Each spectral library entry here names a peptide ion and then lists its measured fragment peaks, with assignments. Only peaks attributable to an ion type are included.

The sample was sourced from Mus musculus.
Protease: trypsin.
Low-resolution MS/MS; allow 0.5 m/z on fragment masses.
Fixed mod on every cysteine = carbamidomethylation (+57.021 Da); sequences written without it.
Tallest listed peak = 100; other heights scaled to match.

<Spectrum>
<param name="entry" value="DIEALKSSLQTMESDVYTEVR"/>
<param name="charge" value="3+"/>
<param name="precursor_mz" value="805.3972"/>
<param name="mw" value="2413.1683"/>
<mz>175.1 201.1 229.1 274.2 358.1 429.3 504.3 542.3 593.7 667.4 668.4 766.4 826.5 881.5 882.5 940.5 957.6 968.5 969.5 1079.5 1080.6 1085.6 1097.6 1098.6 1168.7 1228.6 1229.6 1329.6 1330.6</mz>
<height>15 100 32 32 22 37 26 18 12 64 27 44 10 29 15 11 11 76 31 18 14 10 65 34 14 20 13 21 15</height>
<assignment>"y1" "a2" "b2" "y2" "b3" "b4" "y4" "b5" "b11++" "y5" "y5 isotope" "y6" "b8-H2O" "y7" "y7 isotope" "b9-NH3" "b9" "y8" "y8 isotope" "y9-H2O" "y9-H2O isotope" "b10" "y9" "y9 isotope" "b11-H2O" "y10" "y10 isotope" "y11" "y11 isotope"</assignment>
</Spectrum>
Confidence: high